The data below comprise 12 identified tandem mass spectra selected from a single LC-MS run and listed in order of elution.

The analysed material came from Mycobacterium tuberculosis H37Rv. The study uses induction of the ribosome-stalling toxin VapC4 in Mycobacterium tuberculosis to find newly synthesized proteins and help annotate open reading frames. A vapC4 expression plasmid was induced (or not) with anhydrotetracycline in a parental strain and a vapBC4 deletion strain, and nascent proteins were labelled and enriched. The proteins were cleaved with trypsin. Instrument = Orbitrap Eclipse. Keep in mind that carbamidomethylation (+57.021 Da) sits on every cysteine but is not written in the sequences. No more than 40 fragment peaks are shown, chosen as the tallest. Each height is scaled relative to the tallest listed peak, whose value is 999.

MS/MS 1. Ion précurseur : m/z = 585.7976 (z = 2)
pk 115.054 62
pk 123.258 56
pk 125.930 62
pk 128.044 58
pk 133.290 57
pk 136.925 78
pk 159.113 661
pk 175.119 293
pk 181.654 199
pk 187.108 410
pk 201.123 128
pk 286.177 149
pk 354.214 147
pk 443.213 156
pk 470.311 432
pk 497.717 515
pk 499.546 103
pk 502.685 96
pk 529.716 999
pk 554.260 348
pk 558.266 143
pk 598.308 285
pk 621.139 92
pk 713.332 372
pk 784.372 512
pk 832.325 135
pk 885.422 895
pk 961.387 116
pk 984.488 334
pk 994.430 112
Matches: {"SVVTADGQTHR": "99%"}
Chemical formula: C47H79N17O18
Backbone bonds with an ion: 6 of 10
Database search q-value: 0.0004
Measured neutral mass: 1169.581 Da
Peaks accounted for:
mz,ion
159.113,a2
175.119,y1
187.108,b2
201.123,internal VT
286.177,b3
443.213,y8++
598.308,y5
713.332,y6
784.372,y7
885.422,y8
984.488,y9

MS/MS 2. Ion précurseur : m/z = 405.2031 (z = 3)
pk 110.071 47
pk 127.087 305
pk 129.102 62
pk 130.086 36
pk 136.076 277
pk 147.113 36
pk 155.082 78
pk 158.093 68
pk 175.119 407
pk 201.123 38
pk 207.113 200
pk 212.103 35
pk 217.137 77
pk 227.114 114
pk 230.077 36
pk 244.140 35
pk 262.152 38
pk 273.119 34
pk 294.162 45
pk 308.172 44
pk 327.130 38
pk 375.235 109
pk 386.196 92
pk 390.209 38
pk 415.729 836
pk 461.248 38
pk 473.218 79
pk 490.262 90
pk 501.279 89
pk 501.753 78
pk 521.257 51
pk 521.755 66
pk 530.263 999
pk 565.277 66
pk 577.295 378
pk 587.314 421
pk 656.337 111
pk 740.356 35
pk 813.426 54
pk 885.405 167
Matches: {"GPGGDSRPSLDR": "99%"}
Chemical formula: C48H80N18O19
Backbone bonds with an ion: 7 of 11
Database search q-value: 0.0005
Measured neutral mass: 1212.587 Da
Peaks accounted for:
mz,ion
127.087,a2
155.082,b2
158.093,y1-NH3
175.119,y1
201.123,internal SL
212.103,b3
230.077,internal GGD
244.140,internal SR
273.119,y2-NH3
294.162,y5++
327.130,internal PGGD
386.196,y11+++
415.729,y7++
490.262,y4
501.753,y9++
521.257,y10-H2O++
521.755,y10-NH3++
530.263,y10++
587.314,y5
813.426,y7-NH3

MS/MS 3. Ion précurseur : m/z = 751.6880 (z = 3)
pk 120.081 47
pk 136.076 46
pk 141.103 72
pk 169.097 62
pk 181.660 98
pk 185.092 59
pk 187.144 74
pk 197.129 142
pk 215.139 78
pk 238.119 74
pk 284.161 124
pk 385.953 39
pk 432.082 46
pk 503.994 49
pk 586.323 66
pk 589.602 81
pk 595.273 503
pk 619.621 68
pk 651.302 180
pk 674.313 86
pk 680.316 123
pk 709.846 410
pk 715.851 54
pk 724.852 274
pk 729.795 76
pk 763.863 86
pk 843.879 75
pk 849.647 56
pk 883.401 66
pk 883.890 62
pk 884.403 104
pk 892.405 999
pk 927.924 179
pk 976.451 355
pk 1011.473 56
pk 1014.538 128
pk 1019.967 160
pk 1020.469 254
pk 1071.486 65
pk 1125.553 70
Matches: {"LTSPAPCTNCHGSGARPGTSPK": "90%"}
Chemical formula: C91H149N31O32S2
Backbone bonds with an ion: 8 of 21
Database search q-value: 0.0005
Measured neutral mass: 2252.042 Da
Peaks accounted for:
mz,ion
141.103,internal PA-CO
169.097,internal PA
185.092,internal SP
187.144,a2
197.129,b2-H2O
215.139,b2
284.161,b3-H2O
586.323,y6
651.302,y19+++
680.316,y20+++
763.863,y15++
843.879,y16++
883.401,y17-H2O++
883.890,y17-NH3++
892.405,y17++
927.924,y18++
976.451,y19++
1014.538,y11
1019.967,y20++
1020.469,y20++ isotope

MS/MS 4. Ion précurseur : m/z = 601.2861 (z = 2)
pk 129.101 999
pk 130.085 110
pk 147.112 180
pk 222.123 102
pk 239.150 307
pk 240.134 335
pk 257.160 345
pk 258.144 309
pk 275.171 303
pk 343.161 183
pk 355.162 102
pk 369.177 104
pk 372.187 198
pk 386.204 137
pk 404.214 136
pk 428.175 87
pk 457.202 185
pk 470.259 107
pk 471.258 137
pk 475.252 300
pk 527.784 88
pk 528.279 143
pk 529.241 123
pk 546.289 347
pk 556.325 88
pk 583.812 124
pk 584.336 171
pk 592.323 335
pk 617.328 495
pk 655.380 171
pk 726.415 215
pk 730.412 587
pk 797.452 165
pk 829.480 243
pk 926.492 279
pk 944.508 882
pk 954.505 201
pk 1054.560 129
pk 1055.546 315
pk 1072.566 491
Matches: {"CSPSDVVGPQR": "90%"}
Chemical formula: C48H80N16O18S
Backbone bonds with an ion: 3 of 10
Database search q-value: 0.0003
Measured neutral mass: 1200.558 Da
Peaks accounted for:
mz,ion
556.325,y5
655.380,y6
954.505,y9
Probably mixed in: KQDVLAAAEQK, charge 2, m/z 600.83; its peaks: y1 147.112, b2 257.160, y2 275.171, b3 372.187, y3 404.214, b4 471.258, y4 475.252, y5 546.289, b5 584.336, y6 617.328, b7 726.415, y7 730.412, b8 797.452, y8 829.480, b9 926.492, y9 944.508, y10 1072.566

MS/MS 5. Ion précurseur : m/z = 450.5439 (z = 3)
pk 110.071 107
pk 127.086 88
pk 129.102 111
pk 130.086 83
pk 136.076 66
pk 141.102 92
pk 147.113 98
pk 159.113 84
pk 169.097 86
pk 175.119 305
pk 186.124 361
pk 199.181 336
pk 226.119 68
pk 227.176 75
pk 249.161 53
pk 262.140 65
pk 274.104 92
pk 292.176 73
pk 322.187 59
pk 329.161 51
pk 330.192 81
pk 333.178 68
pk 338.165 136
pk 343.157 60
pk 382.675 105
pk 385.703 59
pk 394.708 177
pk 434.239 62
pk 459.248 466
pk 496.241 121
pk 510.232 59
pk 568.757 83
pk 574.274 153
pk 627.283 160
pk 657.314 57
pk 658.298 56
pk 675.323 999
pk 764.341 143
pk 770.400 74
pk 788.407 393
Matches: {"NVSGEVHMYADK": "99%"}
Chemical formula: C57H88N16O20S
Backbone bonds with an ion: 7 of 11
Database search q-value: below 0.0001
Measured neutral mass: 1348.610 Da
Peaks accounted for:
mz,ion
110.071,immonium H
129.102,y1-H2O
130.086,y1-NH3
136.076,immonium Y
147.113,y1
186.124,a2
262.140,y2
274.104,internal SGE
333.178,y3
382.675,y6++
496.241,y4
568.757,y10++
627.283,y5
764.341,y6
Probably mixed in: ILTDHFR, charge 2, m/z 451.25; its peaks: y1 175.119, b2 227.176, y2 322.187, y3 459.248, y4 574.274, y5 675.323, y6 788.407

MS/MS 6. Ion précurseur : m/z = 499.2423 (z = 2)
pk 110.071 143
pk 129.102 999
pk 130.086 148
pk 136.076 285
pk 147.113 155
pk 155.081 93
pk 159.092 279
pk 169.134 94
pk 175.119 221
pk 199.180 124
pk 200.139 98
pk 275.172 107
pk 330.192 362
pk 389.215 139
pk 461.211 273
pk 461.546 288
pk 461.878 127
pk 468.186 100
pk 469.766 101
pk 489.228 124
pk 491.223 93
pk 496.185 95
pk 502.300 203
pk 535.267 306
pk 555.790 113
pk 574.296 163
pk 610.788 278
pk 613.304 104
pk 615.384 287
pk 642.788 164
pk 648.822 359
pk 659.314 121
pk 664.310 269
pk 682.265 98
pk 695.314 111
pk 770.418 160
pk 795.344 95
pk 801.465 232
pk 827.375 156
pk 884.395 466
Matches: {"LGYESLCR": "99%"}
Chemical formula: C42H68N12O14S
Backbone bonds with an ion: 5 of 7
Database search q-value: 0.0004
Measured neutral mass: 996.470 Da
Peaks accounted for:
mz,ion
136.076,immonium Y
175.119,y1
535.267,y4
664.310,y5
827.375,y6
884.395,y7
Probably mixed in: AKADGDHWILNGAK, charge 3, m/z 499.26; its peaks: y1 147.113, b2 200.139, y3 275.172, y4 389.215, y5 502.300, y6 615.384, b7 695.314, y7 801.465

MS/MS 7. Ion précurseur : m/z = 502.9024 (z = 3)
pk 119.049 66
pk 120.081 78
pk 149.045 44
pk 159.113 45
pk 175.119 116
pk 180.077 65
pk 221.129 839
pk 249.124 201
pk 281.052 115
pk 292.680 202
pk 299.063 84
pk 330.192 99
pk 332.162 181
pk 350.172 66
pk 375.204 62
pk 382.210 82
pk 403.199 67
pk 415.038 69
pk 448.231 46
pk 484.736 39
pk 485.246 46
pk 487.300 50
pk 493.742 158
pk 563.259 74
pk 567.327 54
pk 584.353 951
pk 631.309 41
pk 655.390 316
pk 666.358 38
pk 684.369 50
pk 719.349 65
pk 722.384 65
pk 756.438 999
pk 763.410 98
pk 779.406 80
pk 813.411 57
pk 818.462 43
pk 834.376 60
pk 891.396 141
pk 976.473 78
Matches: {"GGMGEVYEAEHTVK": "90%"}
Chemical formula: C64H99N17O23S
Backbone bonds with an ion: 4 of 13
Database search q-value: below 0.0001
Measured neutral mass: 1505.685 Da
Peaks accounted for:
mz,ion
631.309,y11++
666.358,y6-H2O
684.369,y6
813.411,y7
976.473,y8
Probably mixed in: TFTAPAQIR, charge 2, m/z 502.78; its peaks: y1 175.119, b2 249.124, b3 350.172, y4 487.300, y5 584.353, y6 655.390, y7 756.438

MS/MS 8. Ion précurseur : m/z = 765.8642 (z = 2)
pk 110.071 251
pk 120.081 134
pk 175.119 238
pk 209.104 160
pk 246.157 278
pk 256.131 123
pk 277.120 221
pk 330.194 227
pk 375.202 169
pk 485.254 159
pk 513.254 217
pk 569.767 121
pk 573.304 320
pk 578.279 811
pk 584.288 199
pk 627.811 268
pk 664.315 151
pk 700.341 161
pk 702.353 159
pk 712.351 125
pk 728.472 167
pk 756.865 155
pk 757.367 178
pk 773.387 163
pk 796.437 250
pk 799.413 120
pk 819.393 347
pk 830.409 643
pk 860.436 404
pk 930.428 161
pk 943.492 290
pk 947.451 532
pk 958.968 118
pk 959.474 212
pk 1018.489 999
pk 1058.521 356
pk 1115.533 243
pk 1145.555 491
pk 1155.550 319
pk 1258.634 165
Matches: {"FEVHAQTVEDEAR": "99%"}
Chemical formula: C65H99N19O24
Backbone bonds with an ion: 8 of 12
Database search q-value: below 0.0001
Measured neutral mass: 1529.714 Da
Peaks accounted for:
mz,ion
110.071,immonium H
120.081,immonium F
175.119,y1
209.104,internal HA
246.157,y2
277.120,b2
375.202,y3
485.254,a4
513.254,b4
569.767,b10-H2O++
578.279,y10++
584.288,b5
627.811,y11++
712.351,b6
756.865,p-H2O++
757.367,p-H2O++ isotope
819.393,y7
930.428,y8-NH3
947.451,y8
1018.489,y9
1155.550,y10
Probably mixed in: TATLSDLGAEPATER, charge 2, m/z 766.39; its peaks: y5 573.304, y6 702.353, y7 773.387, y8 830.409, y9 943.492, b10 959.474, y10 1058.521, y11 1145.555, y12 1258.634

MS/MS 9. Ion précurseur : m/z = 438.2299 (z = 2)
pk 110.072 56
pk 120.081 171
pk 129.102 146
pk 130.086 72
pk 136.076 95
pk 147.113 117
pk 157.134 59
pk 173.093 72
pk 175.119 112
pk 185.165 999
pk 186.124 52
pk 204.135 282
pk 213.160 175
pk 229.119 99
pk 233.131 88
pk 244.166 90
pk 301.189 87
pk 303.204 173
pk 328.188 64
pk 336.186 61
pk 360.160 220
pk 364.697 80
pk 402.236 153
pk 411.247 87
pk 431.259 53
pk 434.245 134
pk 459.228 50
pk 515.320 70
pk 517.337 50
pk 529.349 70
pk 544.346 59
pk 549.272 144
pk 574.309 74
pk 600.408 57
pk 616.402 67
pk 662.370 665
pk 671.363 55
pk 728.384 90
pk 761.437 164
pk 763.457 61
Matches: {"FGPYHVR": "99%"}
Chemical formula: C42H58N12O9
Backbone bonds with an ion: 5 of 6
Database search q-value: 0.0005
Measured neutral mass: 874.445 Da
Peaks accounted for:
mz,ion
110.072,immonium H
120.081,immonium F
136.076,immonium Y
175.119,y1
336.186,y5++
364.697,y6++
411.247,y3
574.309,y4
671.363,y5
728.384,y6

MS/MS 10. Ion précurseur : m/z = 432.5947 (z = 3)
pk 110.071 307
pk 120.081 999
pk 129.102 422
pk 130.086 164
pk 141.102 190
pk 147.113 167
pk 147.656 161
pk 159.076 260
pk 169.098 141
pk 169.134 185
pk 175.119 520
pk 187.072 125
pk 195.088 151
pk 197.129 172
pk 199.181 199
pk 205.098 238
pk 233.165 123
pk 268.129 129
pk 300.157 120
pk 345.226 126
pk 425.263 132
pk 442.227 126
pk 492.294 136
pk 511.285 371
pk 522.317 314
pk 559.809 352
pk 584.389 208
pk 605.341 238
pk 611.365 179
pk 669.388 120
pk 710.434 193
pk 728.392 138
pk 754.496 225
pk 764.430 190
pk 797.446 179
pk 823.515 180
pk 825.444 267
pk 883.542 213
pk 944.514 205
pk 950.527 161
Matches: {"DALIEGLALKPR": "99%"}
Chemical formula: C58H102N16O17
Backbone bonds with an ion: 6 of 11
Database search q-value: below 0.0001
Measured neutral mass: 1294.762 Da
Peaks accounted for:
mz,ion
159.076,a2
175.119,y1
187.072,b2
300.157,b3
584.389,y5
754.496,y7
883.542,y8

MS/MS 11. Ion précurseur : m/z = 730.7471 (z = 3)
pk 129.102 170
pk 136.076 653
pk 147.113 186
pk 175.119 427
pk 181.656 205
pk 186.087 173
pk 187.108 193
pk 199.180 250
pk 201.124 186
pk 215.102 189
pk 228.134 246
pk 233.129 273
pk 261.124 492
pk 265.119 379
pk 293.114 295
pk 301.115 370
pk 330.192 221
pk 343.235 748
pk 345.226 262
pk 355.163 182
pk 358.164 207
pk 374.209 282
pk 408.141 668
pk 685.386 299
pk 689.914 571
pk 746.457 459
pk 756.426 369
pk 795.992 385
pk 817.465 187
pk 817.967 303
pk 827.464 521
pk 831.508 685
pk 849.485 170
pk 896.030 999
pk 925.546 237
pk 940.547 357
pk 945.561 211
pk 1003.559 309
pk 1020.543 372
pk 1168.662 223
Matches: {"GGADVEAVLPTVRPIVAAVAER": "90%"}
Chemical formula: C96H164N28O30
Backbone bonds with an ion: 9 of 21
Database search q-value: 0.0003
Measured neutral mass: 2189.219 Da
Peaks accounted for:
mz,ion
175.119,y1
186.087,b3
301.115,b4
689.914,y13++
746.457,y14++
795.992,y15++
831.508,y16++
896.030,y17++
925.546,y9
945.561,y18++

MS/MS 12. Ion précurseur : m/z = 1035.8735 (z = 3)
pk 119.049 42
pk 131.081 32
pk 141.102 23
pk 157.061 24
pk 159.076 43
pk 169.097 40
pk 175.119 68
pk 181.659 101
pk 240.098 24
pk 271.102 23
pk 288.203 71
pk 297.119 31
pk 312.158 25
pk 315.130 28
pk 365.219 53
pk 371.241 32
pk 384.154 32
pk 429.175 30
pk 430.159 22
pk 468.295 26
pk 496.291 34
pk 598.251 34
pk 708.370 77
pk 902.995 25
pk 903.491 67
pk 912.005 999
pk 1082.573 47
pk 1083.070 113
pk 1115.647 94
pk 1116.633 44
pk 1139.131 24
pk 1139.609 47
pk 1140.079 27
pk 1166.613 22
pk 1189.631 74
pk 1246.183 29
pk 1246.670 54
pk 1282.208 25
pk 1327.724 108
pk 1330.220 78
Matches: {"SASSNPALTLPEDPREIPDVISQALSELR": "90%"}
Chemical formula: C133H221N37O48
Backbone bonds with an ion: 11 of 28
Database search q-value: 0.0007
Measured neutral mass: 3104.599 Da
Peaks accounted for:
mz,ion
131.081,a2
141.102,internal PA-CO
159.076,b2
169.097,internal PA
175.119,y1
288.203,y2
312.158,internal PDV
315.130,b4-H2O
429.175,b5-H2O
430.159,b5-NH3
496.291,internal PREI
598.251,b7-NH3
708.370,internal PREIPD
902.995,y16-H2O++
903.491,y8
912.005,y16++
1082.573,y19++
1083.070,y19++ isotope
1115.647,y10
1189.631,y21++
1246.183,y22++
1327.724,y12
1330.220,y24++